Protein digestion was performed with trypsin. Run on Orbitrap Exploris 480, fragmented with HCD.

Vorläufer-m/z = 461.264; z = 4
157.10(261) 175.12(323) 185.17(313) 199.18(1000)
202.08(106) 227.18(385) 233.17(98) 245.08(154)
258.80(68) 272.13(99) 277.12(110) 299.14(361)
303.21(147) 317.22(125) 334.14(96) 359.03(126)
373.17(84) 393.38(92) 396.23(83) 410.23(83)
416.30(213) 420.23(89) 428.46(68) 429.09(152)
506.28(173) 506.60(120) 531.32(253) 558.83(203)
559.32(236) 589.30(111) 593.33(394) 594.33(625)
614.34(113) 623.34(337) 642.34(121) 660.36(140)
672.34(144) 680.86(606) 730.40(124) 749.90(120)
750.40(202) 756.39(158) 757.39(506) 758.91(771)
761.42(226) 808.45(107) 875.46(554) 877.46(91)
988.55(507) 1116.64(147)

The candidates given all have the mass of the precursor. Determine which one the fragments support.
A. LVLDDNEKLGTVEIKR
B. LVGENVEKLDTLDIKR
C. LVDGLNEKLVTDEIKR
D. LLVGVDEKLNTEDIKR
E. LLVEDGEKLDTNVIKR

Best fit: D
Match counts for b and y ions: 5 for A, 4 for B, 5 for C, 17 for D and 8 for E.

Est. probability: 0.99
Assignments:
199.18,a(2)
758.91,y(13)²⁺
680.86,y(11)²⁺
875.46,y(7)
988.55,y(8)
227.18,b(2)
623.34,y(10)²⁺
175.12,y(1)
157.10,internal-VG
531.32,y(4)
559.32,y(9)²⁺+i
761.42,y(6)
416.30,y(3)
558.83,y(9)²⁺
750.40,y(13)-NH3²⁺
506.28,y(13)³⁺
245.08,internal-DE
1116.64,y(9)
303.21,y(2)
672.34,y(11)-NH3²⁺
660.36,y(5)
730.40,y(12)²⁺
749.90,y(13)-H2O²⁺
614.34,y(10)-H2O²⁺
808.45,y(14)²⁺
272.13,internal-GVD
373.17,internal-DEK